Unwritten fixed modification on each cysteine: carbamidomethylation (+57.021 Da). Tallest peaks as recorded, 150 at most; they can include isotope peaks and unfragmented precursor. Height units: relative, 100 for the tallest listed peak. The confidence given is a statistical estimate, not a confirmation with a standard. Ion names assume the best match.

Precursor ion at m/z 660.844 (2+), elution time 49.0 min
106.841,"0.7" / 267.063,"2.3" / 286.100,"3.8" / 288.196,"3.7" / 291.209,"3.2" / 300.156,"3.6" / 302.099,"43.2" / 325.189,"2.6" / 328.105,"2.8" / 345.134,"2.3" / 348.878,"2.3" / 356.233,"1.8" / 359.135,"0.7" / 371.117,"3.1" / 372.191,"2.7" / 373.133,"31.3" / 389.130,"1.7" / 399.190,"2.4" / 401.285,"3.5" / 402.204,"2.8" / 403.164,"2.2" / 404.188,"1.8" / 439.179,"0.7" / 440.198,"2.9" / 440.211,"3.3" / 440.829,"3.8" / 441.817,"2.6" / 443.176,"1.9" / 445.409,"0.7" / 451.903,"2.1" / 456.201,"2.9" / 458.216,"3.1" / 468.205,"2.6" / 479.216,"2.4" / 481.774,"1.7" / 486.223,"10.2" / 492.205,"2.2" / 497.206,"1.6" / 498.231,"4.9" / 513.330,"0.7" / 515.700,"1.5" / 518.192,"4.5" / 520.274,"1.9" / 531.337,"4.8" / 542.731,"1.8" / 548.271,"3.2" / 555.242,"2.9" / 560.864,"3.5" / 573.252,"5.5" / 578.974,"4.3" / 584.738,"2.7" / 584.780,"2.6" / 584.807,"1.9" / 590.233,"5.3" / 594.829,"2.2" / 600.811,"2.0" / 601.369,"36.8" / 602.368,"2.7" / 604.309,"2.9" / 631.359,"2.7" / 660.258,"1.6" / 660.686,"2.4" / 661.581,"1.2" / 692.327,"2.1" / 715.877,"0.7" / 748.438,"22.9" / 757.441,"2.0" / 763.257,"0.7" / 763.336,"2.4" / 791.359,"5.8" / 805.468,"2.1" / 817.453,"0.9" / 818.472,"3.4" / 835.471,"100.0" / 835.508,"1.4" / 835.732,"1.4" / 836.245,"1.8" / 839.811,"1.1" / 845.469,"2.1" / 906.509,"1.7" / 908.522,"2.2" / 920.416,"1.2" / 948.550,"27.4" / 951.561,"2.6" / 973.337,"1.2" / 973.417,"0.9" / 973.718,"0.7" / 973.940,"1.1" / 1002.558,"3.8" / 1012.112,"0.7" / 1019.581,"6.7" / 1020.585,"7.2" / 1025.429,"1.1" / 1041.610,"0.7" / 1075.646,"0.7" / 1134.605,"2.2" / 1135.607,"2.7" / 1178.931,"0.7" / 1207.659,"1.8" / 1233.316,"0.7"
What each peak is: y3 +IIR at 401.285 | y5 +AE at 601.369 | y6 +F at 748.438 | y7 +S at 835.471 | y8 +I at 948.550 | y9 +A at 1019.581 | y10 +D at 1134.605 | b3 +DAD at 302.099 | b4 +A at 373.133 | b5 +I at 486.223 | b6 +S at 573.252 | b8 +FA at 791.359 | b9 +E at 920.416 | y7-H2O at 817.453 | y9-NH3 at 1002.558 | y11-NH3²⁺ at 594.829 | b5-H2O at 468.205 | b6-H2O at 555.242 | int DAI at 300.156 | y5 isotope at 602.368 | y9 isotope at 1020.585 | y10 isotope at 1135.607
Best candidate: DADAISFAEIIR
Conf.: high, 99%
Calculated mass: 1319.6721 Da
Backbone bonds with an ion: 8 of 11
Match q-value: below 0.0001
Protein match: Rrf2 family protein (CCNA_02708, A0A0H3CAI9)
Taxon: Caulobacter vibrioides
Observed mass: 1319.673 Da
Residues whose order the peaks leave open: D1-A2, I10-R12

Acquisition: The sample material stems from Caulobacter vibrioides NA1000. Experimental condition: strain: NA1000; medium: PYE. Enzyme: trypsin. Tandem mass spectra were obtained on timsTOF Pro.